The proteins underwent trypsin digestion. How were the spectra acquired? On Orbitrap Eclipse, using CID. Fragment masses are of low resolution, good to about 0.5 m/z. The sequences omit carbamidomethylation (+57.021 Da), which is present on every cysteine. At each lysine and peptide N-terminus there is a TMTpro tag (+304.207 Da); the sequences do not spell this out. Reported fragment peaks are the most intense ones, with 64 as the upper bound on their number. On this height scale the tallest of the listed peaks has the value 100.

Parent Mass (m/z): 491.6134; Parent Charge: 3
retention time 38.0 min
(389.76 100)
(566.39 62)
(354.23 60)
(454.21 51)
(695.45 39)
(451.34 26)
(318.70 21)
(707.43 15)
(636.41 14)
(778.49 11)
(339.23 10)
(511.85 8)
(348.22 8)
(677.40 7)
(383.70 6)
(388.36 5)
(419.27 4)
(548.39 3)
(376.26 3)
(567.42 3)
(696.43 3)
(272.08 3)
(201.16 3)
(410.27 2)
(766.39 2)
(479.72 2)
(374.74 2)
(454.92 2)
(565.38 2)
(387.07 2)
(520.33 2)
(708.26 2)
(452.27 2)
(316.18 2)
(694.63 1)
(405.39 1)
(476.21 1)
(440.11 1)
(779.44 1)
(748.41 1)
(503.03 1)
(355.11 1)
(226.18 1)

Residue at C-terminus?
Lysine, i.e. K.

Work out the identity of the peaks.
451.34 y1, 566.39 y2, 695.45 y3, 766.39 y4, 383.70 y4^2+, 419.27 y5^2+, 376.26 b1, 636.41 b3, 318.70 b3^2+, 707.43 b4, 354.23 b4^2+, 778.49 b5, 389.76 b5^2+, 454.21 b6^2+, 511.85 b7^2+, 548.39 y2-H2O, 677.40 y3-H2O, 374.74 y4-H2O^2+, 410.27 y5-H2O^2+, 452.27 y1 13C, 567.42 y2 13C, 696.43 y3 13C, 708.26 b4 13C, 779.44 b5 13C

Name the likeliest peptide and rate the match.
* ALM[Oxidation]AAEDK (prob. 0.99)

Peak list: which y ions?
y1, y2, y3, y4 and y5.